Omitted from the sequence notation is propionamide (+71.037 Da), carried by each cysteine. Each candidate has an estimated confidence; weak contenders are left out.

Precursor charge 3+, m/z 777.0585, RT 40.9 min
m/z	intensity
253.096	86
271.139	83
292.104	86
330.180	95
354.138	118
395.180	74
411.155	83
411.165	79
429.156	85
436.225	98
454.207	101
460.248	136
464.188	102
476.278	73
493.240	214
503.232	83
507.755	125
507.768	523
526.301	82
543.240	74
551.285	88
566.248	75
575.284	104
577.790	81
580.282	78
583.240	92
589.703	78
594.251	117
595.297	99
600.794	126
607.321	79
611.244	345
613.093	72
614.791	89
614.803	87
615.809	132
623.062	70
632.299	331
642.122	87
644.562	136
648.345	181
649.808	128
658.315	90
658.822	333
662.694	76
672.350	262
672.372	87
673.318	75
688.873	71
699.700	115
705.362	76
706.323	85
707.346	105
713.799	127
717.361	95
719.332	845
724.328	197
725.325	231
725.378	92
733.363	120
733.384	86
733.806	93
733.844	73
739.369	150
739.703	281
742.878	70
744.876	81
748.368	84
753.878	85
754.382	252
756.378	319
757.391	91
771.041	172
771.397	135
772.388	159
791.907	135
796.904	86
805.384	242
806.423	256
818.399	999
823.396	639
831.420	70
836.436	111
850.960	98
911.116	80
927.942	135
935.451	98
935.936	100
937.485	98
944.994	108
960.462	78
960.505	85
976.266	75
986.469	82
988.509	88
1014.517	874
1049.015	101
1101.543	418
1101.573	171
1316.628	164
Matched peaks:
y4 460.248
y5 +D 575.284
y6 +G 632.299
y7 +S 719.332
y8 +V 818.399
y10 +PV 1014.517
y10^2+ 507.768
y11 +S 1101.543
y11^2+ 551.285
y12^2+ +K[+114.0429] 672.350
y13^2+ +Y 753.878
y18^2+ 988.509
b3 +TDH 354.138
b4 +G 411.165
b6 +AE 611.244
b7 +I 724.328
b8 +V 823.396
b9 +Y 986.469
b10^2+ +K[+114.0429] 614.803
b11^2+ +S 658.315
b13^2+ +PV 756.378
b17^2+ 935.451
y13-H2O^2+ 744.876
y15-H2O^2+ 850.960
b5-H2O 464.188
b7-H2O 706.323
b8-H2O 805.384
b11-NH3^2+ 649.808
b14-H2O^2+ 796.904
parent-H2O^3+ 771.041
YK[+114.0429]S internal 493.240
K[+114.0429]SPV internal 526.301
Matches:
#1 TDHGAEIVYK[+114.0429]SPVVSGDTSPR [90%]
Formula: C99H157N29O36 | Theoretical neutral mass: 2328.1346 Da | Precursor error: +8.2 ppm | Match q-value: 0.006 | Protein match: Microtubule-associated protein tau (MAPT, P10636) | Position in protein: 703-723 | Order not fixed by the main ion series: T1-H3, A5-E6, P12-V13, T18-R21

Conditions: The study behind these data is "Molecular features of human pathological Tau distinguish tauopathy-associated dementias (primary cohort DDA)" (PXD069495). Origin (species): Homo sapiens. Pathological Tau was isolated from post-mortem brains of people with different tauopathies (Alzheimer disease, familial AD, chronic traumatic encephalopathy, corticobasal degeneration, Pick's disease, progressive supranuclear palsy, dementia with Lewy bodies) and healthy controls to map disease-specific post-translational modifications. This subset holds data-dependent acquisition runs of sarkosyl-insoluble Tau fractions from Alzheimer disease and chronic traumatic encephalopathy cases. Conditions of this sample: material: cerebral cortex; clinical group: Alzheimer disease; extract: sarkosyl-insoluble fraction. Proteolytic enzyme: trypsin. The spectra were recorded on timsTOF Pro.